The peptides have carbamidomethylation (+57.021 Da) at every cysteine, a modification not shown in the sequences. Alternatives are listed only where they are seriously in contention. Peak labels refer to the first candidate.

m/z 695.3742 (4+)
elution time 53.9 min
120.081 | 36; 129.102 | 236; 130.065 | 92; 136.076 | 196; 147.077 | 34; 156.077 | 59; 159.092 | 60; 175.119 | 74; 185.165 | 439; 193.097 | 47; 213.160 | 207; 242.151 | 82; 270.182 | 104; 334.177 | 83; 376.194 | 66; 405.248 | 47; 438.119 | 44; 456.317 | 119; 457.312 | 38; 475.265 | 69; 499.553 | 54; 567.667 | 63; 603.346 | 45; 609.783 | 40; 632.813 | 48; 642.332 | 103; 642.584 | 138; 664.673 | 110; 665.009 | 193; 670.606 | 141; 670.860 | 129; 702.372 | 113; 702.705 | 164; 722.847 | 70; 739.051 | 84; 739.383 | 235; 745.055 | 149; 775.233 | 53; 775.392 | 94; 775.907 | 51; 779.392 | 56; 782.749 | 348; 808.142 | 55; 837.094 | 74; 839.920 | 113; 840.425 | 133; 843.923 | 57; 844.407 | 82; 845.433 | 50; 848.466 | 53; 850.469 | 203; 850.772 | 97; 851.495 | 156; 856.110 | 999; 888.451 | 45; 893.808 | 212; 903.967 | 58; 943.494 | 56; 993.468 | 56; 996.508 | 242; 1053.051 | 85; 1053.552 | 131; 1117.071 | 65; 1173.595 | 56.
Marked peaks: 120.081 [immonium F], 136.076 [immonium Y], 175.119 [y1], 185.165 [a2], 213.160 [b2], 242.151 [int. IQ], 270.182 [b3], 334.177 [int. LGY], 642.332 [y23++++], 642.584 [y23++++ isotope], 664.673 [y18+++], 665.009 [y18+++ isotope], 670.606 [y24++++], 670.860 [b13-NH3++], 702.372 [y19+++], 702.705 [y19+++ isotope], 745.055 [y20+++], 775.392 [y14++], 782.749 [y21+++], 839.920 [y15++], 840.425 [y15++ isotope], 856.110 [y23+++], 893.808 [y24+++], 903.967 [y16++], 996.508 [y18++], 1053.051 [y19++], 1053.552 [y19++ isotope], 1117.071 [y20++]
Suggested sequence: VLGYIQLGQKEGAKLLCGGERFGER - probable, 90%
Modified residues: only the fixed ones
Monoisotopic mass: 2777.4647 Da
Matched intensity: 64%
Bond coverage: 11 of 24
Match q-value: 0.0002
Protein: Aldehyde dehydrogenase X, mitochondrial (ALDH1B1, P30837)
Protein's organism: Homo sapiens
Neutral mass: 2777.468 Da

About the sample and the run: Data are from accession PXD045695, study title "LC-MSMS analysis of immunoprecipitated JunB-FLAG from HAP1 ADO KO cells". Origin (species): Homo sapiens. Flag-Trap immunoprecipitation of JUNB-FLAG, on-bead reduction (DTT), alkylation (chloroacetamide), overnight Arg-C digestion, C18 desalting; nanoLC (Ultimate 3000, EASY-spray) coupled to Orbitrap Eclipse, label-free DDA. Conditions of this sample: strain: HAP1; material: cells; genotype: ADO knockout, transfected with JUNB-FLAG plasmid; health: chronic myelogenous leukemia derived cell line; treatment: non-targeting control siRNA; dose: 25 nM siRNA; medium: IMDM; extract: JUNB-FLAG immunoprecipitation (Flag-Trap), Arg-C digest. Acquisition details: instrument Orbitrap Eclipse, fragmentation HCD.